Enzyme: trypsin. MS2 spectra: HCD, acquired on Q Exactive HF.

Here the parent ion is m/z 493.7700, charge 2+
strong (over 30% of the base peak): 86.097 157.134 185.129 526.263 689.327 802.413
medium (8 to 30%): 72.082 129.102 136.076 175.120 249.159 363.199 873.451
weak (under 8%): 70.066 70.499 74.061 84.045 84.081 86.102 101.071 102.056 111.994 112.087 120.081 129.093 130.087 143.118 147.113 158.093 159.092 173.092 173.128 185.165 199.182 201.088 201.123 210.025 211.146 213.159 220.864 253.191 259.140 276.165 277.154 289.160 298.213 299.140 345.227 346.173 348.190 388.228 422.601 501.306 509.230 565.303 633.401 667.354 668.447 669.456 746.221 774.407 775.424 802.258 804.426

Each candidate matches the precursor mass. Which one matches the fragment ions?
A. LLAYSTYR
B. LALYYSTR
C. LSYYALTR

Option B, LALYYSTR. b and y ions with a match: 5 for A, 9 for B and 4 for C.

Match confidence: 0.99
Annotated peaks: y1 +R (175.120), y2 +T (276.165), y3 +S (363.199), y4 +Y (526.263), y5 +Y (689.327), y6 +L (802.413), y7 +A (873.451), b2 +LA (185.129), b3 +L (298.213), y1-NH3 (158.093), y2-NH3 (259.140), y3-NH3 (346.173), a2 (157.134), int(LY-CO) (249.159), int(LY) (277.154), int(ALY) (348.190), immonium T (74.061), immonium L/I (86.097), immonium R-NH3 (112.087), immonium Y (136.076)